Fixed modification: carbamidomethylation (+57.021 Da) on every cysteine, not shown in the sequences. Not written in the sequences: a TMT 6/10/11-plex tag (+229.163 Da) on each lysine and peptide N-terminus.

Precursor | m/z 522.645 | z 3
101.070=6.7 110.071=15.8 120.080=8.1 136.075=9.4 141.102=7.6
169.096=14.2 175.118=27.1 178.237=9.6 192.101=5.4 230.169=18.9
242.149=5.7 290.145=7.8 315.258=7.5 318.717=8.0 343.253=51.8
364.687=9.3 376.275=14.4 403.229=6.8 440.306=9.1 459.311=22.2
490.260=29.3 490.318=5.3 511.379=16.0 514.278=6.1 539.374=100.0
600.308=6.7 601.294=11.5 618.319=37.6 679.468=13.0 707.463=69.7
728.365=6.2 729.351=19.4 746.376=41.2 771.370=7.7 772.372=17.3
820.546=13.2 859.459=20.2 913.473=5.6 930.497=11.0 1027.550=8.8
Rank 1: LPVPALQQSLDR (99%)
Mods: only the fixed ones | Elemental formula: C67[13C]4H121N18[15N]O20 | Intensity explained: 83% | Backbone bonds with an ion: 11 of 11 | Observed mass: 1564.913 Da | Residues the ladder does not order: none
Assignments:
ion	m/z
b3	539.37
b5	707.46
b1	343.25
y6	746.38
y5	618.32
y4	490.26
y1	175.12
y7	859.46
y6-NH3	729.35
intact tag	230.17
a3	511.38
PA internal	169.10
b6	820.55
a5	679.47
y5-NH3	601.29
y8	930.50
y6-H2O^2	364.69
b2	440.31
y9	1027.55
y2	290.15
PA-CO internal	141.10
a1	315.26
y3	403.23
y5-H2O	600.31
Imm-Q	101.07
y6-H2O	728.37
y9^2	514.28
LQ internal	242.15
y8-NH3	913.47

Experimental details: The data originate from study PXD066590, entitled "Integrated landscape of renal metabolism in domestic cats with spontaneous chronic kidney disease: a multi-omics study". Sample: Felis catus. Sample details: material: kidney cortex. The protease used was trypsin. Data were collected on Orbitrap Fusion Lumos.